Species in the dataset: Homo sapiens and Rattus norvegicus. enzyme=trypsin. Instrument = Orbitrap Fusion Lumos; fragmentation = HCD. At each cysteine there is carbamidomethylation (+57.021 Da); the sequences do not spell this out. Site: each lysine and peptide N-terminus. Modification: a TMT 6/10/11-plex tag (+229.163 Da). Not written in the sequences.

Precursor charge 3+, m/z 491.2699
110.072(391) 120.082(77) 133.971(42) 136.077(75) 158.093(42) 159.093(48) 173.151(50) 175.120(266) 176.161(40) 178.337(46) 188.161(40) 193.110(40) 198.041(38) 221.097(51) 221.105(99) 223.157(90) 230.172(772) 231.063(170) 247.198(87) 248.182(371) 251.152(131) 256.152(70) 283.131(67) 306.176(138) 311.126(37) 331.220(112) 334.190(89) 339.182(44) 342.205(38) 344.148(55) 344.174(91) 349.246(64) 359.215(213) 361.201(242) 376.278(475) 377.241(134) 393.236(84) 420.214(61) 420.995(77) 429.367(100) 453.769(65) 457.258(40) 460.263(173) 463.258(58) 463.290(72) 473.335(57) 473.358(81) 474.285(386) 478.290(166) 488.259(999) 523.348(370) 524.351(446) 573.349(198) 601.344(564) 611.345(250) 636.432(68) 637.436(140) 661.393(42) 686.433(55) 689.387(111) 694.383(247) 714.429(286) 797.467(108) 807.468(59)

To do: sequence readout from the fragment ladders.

A neutral mass of 1470.788 Da follows from the precursor at m/z 491.2699 with charge 3+.

For the y series, read from the C-terminus and start from water plus a proton (19.018):
y1 175.120: +156.102 = R
y2 361.201: +186.081 = W
y3 474.285: +113.084 = L/I
y4 611.345: +137.060 = H
Step from the final y ion to the whole peptide (MH+): 860.45 = a stretch of undetermined residues

b ions: N-terminus first, starting mass one proton (1.007):
b1 359.215: +358.208 = E with the terminal +229.16
b2 488.259: +129.044 = E
b3 601.344: +113.085 = L/I
b4 714.429: +113.085 = L/I

b 714.429 plus y 611.345 differs from the neutral mass plus two protons by 147.03 = M(+15.99)

The matched peptide is EEILM[+15.9949]HLWR, calculated mass 1470.786 Da. Caveat: nothing in these steps tells L from I.

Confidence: firm, 99%
Fragment annotation:
b2	488.259
tag ion	230.172
b3	601.344
immonium H	110.072
y3	474.285
b4	714.429
y1	175.120
y4	611.345
y5-CH4SO	694.383
y2	361.201
b1	359.215
a3	573.349
a2	460.263
y4++	306.176
int HL	251.152
a1	331.220
b5-CH4SO	797.467
y2-NH3	344.174
int HL-CO	223.157
y6-CH4SO	807.468
a4	686.433
immonium W	159.093
y1-NH3	158.093
y3-NH3	457.258